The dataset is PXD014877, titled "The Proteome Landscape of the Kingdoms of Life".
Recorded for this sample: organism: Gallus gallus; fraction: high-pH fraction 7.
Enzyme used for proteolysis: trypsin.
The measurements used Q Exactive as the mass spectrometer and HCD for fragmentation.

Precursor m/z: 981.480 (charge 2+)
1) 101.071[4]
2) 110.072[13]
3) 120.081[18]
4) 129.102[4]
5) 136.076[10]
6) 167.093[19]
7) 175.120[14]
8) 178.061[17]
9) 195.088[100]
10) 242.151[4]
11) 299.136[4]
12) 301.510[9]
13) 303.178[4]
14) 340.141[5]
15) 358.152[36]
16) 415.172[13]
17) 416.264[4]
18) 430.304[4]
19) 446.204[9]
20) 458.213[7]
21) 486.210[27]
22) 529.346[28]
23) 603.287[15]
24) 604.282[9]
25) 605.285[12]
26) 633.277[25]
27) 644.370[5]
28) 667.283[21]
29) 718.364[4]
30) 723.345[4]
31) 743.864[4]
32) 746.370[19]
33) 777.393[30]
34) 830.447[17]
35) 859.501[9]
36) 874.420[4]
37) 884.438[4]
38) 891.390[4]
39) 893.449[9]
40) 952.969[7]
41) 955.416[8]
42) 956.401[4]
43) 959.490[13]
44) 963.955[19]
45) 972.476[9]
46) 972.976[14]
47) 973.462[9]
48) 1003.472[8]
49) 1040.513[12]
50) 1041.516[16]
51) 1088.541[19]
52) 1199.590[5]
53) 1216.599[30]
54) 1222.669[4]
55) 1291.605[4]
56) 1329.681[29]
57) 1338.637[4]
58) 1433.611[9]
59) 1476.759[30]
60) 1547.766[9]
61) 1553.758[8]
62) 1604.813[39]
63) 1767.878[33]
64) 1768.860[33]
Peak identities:
175.120,y1 +R
303.178,y2 +Q
416.264,y3 +L
529.346,y4 +L
644.370,y5 +D
830.447,y6 +W
959.490,y7 +E
1088.541,y8 +E
1216.599,y9 +Q
1329.681,y10 +L
1476.759,y11 +F
1547.766,y12 +A
1604.813,y13 +G
1767.878,y14 +Y
884.438,y14²⁺
952.969,y15²⁺ +H
195.088,b2 +GH
358.152,b3 +Y
415.172,b4 +G
486.210,b5 +A
633.277,b6 +F
746.370,b7 +L
874.420,b8 +Q
1003.472,b9 +E
1433.611,b12 +EWD
340.141,b3-H2O
167.093,a2
458.213,a5
605.285,a6
718.364,a7
972.476,prec-H2O²⁺
972.976,prec-NH3²⁺
242.151,int(LQ)
101.071,imm(Q)
110.072,imm(H)
120.081,imm(F)
136.076,imm(Y)
Putative peptide: GHYGAFLQEEWDLLQR
Match confidence: 0.99
Could also be: -
Mods: none | Matched intensity: 70% | Bond coverage: 15 of 15 | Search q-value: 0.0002 | Neutral mass: 1960.945 Da | Residues whose order the peaks leave open: none